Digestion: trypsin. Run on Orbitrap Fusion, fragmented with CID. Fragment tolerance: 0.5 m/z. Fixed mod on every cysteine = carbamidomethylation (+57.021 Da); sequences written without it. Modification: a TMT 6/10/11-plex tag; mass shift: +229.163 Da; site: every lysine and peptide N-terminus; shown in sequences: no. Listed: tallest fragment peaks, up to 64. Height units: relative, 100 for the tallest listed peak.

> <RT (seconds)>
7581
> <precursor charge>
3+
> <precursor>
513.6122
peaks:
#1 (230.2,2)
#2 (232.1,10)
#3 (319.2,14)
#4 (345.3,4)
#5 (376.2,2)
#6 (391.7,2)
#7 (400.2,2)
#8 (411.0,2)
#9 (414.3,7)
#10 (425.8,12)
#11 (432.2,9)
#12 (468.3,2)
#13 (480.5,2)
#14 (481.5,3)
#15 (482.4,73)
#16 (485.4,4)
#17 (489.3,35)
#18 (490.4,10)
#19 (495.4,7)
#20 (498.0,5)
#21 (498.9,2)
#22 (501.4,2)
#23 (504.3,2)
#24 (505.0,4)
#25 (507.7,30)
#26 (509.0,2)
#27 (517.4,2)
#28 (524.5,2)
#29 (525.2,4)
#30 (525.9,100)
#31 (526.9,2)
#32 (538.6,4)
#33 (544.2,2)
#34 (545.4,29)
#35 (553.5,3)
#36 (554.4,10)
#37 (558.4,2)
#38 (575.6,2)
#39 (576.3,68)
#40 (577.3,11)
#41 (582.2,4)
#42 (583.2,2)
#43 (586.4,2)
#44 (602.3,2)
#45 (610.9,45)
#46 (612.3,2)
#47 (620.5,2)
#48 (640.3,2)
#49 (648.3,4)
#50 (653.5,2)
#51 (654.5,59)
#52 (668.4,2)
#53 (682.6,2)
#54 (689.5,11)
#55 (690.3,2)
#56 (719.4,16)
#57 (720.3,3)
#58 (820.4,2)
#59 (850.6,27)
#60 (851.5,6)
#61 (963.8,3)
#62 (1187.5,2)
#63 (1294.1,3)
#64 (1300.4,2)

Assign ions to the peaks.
[(525.9, "b8(2+)"), (482.4, "b7(2+)"), (576.3, "y6"), (654.5, "b11(2+)"), (610.9, "b10(2+)"), (489.3, "y5"), (507.7, "parent-H2O(3+)"), (545.4, "b9-H2O(2+)"), (850.6, "b6"), (719.4, "b5"), (319.2, "y3"), (425.8, "b6(2+)"), (689.5, "y7"), (577.3, "y6 iso1"), (490.4, "y5 iso1"), (554.4, "b9(2+)"), (232.1, "y2"), (432.2, "y4"), (414.3, "y4-H2O"), (851.5, "b6 iso1"), (345.3, "y7(2+)"), (648.3, "b4"), (720.3, "b5 iso1"), (820.4, "y8"), (558.4, "y6-H2O"), (690.3, "y7 iso1")]

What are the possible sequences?
  LSSMAMISGLSGR [firm, 99%]

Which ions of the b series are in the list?
b4, b5, b6, b7, b8, b9, b10 and b11.

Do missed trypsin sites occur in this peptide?
None.